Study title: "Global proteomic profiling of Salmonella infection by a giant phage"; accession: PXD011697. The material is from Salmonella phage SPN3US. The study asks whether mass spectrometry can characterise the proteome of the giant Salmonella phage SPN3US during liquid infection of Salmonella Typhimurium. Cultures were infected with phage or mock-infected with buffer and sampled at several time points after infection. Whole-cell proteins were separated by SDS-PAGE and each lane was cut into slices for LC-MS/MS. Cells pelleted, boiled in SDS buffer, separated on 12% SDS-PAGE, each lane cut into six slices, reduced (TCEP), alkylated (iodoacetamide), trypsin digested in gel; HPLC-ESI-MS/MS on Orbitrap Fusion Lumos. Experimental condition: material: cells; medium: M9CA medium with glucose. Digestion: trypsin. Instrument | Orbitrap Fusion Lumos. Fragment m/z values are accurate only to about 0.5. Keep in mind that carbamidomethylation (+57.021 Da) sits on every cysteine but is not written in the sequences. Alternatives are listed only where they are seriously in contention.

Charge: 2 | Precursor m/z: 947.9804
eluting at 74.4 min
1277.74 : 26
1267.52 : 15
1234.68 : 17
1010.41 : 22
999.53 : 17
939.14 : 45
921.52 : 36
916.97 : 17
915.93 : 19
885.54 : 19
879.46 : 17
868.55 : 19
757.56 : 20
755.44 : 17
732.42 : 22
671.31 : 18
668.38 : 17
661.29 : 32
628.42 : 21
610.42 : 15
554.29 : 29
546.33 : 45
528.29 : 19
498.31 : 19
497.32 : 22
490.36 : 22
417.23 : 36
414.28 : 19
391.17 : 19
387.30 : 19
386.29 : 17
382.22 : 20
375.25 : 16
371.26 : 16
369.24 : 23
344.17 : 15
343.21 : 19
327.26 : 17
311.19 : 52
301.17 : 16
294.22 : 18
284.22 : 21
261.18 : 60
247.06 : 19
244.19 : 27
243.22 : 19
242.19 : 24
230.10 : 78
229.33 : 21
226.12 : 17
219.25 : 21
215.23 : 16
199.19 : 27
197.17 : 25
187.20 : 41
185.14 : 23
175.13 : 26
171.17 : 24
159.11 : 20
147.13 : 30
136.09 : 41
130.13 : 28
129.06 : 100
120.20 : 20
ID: KLTATLEQMFADEGVNK
Confidence in the match: 0.99
Next best: n/a
Modified residues: none; Theoretical neutral mass: 1893.9506 Da; Precursor error: -2.3 ppm; Explained intensity: 42%; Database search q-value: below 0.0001; Neutral mass: 1893.946 Da
Fragment ions:
ion	m/z
y1+	147.13
y2+	261.18
y4+	417.23
y5+	546.33
y6+	661.29
y7+	732.42
y8+	879.46
y9+	1010.41
y11+	1267.52
b2+	242.19
b3+	343.21
b4+	414.28
b6+	628.42
b7+	757.56
b8+	885.54
b11+	1234.68
y1-H2O+	129.06
y5-H2O+	528.29
b5-H2O+	497.32
b6-H2O+	610.42
b8-NH3+	868.55
b9-NH3+	999.53
a4+	386.29
prec-H2O++	939.14
immonium F	120.20